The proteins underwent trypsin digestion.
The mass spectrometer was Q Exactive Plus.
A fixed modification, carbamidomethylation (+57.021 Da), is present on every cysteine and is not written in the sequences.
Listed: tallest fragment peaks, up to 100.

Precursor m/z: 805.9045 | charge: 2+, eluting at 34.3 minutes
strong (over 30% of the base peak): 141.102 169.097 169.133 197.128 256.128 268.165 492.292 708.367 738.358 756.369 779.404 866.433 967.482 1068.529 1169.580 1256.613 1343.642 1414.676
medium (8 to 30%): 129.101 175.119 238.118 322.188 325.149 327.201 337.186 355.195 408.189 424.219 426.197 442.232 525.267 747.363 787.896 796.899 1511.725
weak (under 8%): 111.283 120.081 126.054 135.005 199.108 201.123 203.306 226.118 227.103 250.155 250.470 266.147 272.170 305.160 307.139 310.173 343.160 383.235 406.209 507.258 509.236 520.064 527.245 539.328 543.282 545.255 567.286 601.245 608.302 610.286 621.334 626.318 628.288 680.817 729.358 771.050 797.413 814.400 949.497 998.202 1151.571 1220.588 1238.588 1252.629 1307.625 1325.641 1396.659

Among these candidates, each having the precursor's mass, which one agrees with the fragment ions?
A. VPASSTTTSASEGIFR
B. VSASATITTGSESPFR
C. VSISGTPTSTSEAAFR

A, which is VPASSTTTSASEGIFR.

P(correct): 0.99
Labelled peaks: y1+ +R (175.119) | y2+ +F (322.188) | y4+ +GI (492.292) | y5+ +E (621.334) | y6+ +S (708.367) | y7+ +A (779.404) | y8+ +S (866.433) | y9+ +T (967.482) | y10+ +T (1068.529) | y11+ +T (1169.580) | y12+ +S (1256.613) | y13+ +S (1343.642) | y14+ +A (1414.676) | y15+ +P (1511.725) | y15++ (756.369) | b2+ +VP (197.128) | b3+ +A (268.165) | b4+ +S (355.195) | b5+ +S (442.232) | b6+ +T (543.282) | y2-NH3+ (305.160) | y11-H2O+ (1151.571) | y12-H2O+ (1238.588) | y13-H2O+ (1325.641) | y14-H2O+ (1396.659) | y15-H2O++ (747.363) | b3-H2O+ (250.155) | b4-H2O+ (337.186) | b5-H2O+ (424.219) | b6-H2O+ (525.267) | b7-H2O+ (626.318) | b9-H2O+ (814.400) | a2+ (169.133) | a4+ (327.201) | p-H2O++ (796.899) | int PA-CO (141.102) | int PA (169.097) | int PAS-H2O (238.118) | int PAS (256.128) | int PASS (343.160) | int PASSTT (545.255) | Imm-F (120.081)